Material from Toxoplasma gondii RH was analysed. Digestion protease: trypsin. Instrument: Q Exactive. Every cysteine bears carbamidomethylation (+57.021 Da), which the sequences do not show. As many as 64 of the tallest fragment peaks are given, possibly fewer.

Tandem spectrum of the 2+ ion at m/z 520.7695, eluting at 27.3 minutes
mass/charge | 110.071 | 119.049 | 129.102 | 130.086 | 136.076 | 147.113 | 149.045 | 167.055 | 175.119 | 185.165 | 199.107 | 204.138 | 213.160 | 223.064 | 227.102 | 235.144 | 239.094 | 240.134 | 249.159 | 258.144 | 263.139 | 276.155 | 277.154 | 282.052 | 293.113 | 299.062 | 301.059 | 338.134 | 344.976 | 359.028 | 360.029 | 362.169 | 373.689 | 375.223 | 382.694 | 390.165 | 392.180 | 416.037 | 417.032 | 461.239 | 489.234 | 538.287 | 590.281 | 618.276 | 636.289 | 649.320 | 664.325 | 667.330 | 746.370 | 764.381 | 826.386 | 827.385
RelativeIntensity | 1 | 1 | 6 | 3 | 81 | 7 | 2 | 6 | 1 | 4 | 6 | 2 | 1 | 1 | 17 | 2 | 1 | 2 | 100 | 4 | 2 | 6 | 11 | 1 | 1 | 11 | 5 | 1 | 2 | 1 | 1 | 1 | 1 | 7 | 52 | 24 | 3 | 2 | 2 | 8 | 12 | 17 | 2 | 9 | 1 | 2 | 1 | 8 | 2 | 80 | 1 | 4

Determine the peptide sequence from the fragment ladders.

Precursor record: m/z 520.7695 | charge 2+ | neutral mass 1039.524 Da.

y series, reading in from the C-terminus, initial value water plus a proton (19.018):
y1 147.113: +128.095 = K
y2 276.155: +129.042 = E
y3 375.223: +99.068 = V
y4 538.287: +163.064 = Y
y5 667.330: +129.043 = E
y6 764.381: +97.051 = P
Taking the last y ion from MH+ leaves 276.15 = perhaps L/I + Y (order unknown)

The steps fix [gap 276.15]PEYVEK, where a mass stands for residues that they leave open.

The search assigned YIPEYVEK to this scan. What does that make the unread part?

The gap of 276.15 is YI, calculated 276.147.
The whole peptide comes to 1039.523 Da, against 1039.524 measured.

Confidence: almost certain
Identified fragments:
147.113,y1
276.155,y2
375.223,y3
538.287,y4
667.330,y5
764.381,y6
382.694,y6²⁺
277.154,b2
129.102,y1-H2O
130.086,y1-NH3
258.144,y2-H2O
649.320,y5-H2O
746.370,y6-H2O
373.689,y6-H2O²⁺
249.159,a2
199.107,int PE-CO
227.102,int PE
235.144,int YV-CO
263.139,int YV
293.113,int EY
390.165,int PEY
392.180,int EYV
489.234,int PEYV
618.276,int PEYVE
136.076,Y immonium